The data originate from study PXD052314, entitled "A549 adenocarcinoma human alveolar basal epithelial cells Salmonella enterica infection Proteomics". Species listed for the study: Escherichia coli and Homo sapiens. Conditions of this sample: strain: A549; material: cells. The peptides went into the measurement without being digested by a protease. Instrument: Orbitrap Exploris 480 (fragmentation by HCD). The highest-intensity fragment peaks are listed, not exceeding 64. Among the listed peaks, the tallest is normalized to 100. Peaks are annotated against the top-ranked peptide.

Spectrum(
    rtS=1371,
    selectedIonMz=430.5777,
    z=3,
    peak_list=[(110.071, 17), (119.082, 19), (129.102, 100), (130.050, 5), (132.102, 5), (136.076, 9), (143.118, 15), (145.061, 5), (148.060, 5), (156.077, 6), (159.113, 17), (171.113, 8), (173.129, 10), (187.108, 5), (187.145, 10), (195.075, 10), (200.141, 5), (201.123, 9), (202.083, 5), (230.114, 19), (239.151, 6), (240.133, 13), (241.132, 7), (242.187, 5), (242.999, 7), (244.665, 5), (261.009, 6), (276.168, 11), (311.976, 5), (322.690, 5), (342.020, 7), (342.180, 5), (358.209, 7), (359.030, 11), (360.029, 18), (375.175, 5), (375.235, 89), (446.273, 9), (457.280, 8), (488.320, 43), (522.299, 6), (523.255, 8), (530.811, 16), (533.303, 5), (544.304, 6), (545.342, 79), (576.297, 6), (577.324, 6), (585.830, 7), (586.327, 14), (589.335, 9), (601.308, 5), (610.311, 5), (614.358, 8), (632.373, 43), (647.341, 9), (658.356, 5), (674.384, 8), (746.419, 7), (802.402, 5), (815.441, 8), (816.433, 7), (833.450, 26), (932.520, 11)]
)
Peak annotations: 375.24 [y(3) +TRV] | 488.32 [y(4) +I] | 244.67 [y(4)++] | 545.34 [y(5) +G] | 632.37 [y(6) +S] | 746.42 [y(7) +N] | 833.45 [y(8) +S] | 932.52 [y(9) +V] | 530.81 [y(10)++ +K] | 230.11 [b(2) +TQ] | 358.21 [b(3) +K] | 457.28 [b(4) +V] | 544.30 [b(5) +S] | 658.36 [b(6) +N] | 802.40 [b(8) +SG] | 614.36 [y(6)-H2O] | 815.44 [y(8)-H2O] | 816.43 [y(8)-NH3] | 522.30 [y(10)-NH3++] | 585.83 [y(11)-H2O++] | 586.33 [y(11)-NH3++] | 143.12 [internal GI-CO] | 145.06 [internal SG] | 159.11 [internal VS-CO] | 171.11 [internal GI] | 187.11 [internal VS] | 202.08 [internal SN]
Candidate peptides:
1. TQKVSNSGITRV (very high, 99%)
Modifications: none
Molecular formula: C53H96N18O19
Calculated mass: 1288.7099 Da
Precursor error: +1.1 ppm
Matched intensity: 55%
Bonds covered: 8 of 11
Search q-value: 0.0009
Taxon: Homo sapiens
Precursor neutral mass: 1288.711 Da